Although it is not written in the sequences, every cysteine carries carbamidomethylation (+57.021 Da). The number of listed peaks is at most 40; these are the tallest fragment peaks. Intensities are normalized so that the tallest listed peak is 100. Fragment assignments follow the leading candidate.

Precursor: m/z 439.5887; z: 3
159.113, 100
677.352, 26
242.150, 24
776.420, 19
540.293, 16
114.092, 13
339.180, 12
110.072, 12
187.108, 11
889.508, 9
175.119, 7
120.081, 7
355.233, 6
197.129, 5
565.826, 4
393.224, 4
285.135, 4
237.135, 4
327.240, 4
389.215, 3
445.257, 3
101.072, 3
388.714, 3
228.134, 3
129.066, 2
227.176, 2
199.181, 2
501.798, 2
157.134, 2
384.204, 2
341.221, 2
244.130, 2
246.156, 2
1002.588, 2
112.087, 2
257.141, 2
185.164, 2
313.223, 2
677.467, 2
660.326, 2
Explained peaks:
175.119 y1 +R
246.156 y2 +A
393.224 y3 +F
540.293 y4 +F
677.352 y5 +H
339.180 y5^2+
776.420 y6 +V
388.714 y6^2+
889.508 y7 +L
445.257 y7^2+
1002.588 y8 +L
501.798 y8^2+
565.826 y10^2+ +GA
187.108 b2 +SV
244.130 b3 +G
660.326 y5-NH3
159.113 a2
101.072 int(GA-CO)
129.066 int(GA)
199.181 int(LL-CO)
227.176 int(LL)
228.134 int(VGA)
237.135 int(VH)
242.150 int(GAL)
257.141 int(HF-CO)
285.135 int(HF)
341.221 int(VGAL)
355.233 int(GALL)
384.204 int(VHF)
110.072 H immonium
112.087 R-NH3 immonium
120.081 F immonium
Proposed sequence: SVGALLVHFFAR (99%)
Calculated monoisotopic mass: 1315.7401 Da | Precursor error: +3.2 ppm | Measured neutral mass: 1315.744 Da | Order not shown by the fragments: S1-V2

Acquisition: Cleaved with trypsin. Fragmentation method: HCD.